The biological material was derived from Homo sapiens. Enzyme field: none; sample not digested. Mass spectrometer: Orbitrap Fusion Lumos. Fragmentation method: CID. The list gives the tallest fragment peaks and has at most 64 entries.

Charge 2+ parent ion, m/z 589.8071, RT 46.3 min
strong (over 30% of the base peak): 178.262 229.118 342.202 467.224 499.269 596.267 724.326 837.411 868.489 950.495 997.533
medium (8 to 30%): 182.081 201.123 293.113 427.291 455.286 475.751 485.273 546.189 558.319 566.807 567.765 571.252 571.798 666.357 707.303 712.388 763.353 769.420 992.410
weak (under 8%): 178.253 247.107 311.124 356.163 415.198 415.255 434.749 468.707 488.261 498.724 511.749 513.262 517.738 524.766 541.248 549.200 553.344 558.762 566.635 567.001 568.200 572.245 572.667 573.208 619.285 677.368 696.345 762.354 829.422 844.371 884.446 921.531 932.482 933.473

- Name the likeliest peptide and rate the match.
  VEILQEREY (99%)

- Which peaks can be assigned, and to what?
  182.081 [y1], 311.124 [y2], 467.224 [y3], 596.267 [y4], 724.326 [y5], 837.411 [y6], 950.495 [y7], 475.751 [y7^2], 229.118 [b2], 342.202 [b3], 455.286 [b4], 712.388 [b6], 868.489 [b7], 434.749 [b7^2], 997.533 [b8], 499.269 [b8^2], 293.113 [y2-H2O], 707.303 [y5-NH3], 932.482 [y7-H2O], 933.473 [y7-NH3], 201.123 [a2], 427.291 [a4]

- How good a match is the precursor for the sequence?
  The m/z should be 589.8062 in theory, so the error is +1.5 ppm.

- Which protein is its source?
  SWI/SNF-related matrix-associated actin-dependent regulator of chromatin subfamily A member 2 (SMARCA2, P51531), residues 340 to 348 (other genes whose proteins hold it: 1).

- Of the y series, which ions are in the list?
  y1, y2, y3, y4, y5, y6 and y7.